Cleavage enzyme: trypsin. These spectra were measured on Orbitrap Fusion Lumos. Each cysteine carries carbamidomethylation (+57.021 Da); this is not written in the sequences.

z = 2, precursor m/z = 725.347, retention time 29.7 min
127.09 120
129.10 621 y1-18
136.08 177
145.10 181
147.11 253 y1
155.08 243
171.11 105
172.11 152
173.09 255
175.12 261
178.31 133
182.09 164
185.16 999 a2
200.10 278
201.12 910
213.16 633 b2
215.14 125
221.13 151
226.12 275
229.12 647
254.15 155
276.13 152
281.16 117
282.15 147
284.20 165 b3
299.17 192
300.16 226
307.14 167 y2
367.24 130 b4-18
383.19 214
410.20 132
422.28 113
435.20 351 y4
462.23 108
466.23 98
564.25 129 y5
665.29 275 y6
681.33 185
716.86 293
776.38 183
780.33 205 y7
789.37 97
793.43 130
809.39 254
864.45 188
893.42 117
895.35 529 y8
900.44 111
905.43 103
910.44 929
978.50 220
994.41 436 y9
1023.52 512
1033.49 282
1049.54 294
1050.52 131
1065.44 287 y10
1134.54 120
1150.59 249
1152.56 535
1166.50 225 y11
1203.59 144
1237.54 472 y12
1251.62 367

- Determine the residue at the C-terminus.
  Lysine, symbol K.

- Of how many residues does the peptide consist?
  14 residues in total.

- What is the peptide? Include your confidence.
  LVATAVDDTEGACK, probability 0.99

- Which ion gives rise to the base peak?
  The signal at m/z 185.16 is annotated a2: the first 2 residues (LV), charge 1+, minus CO.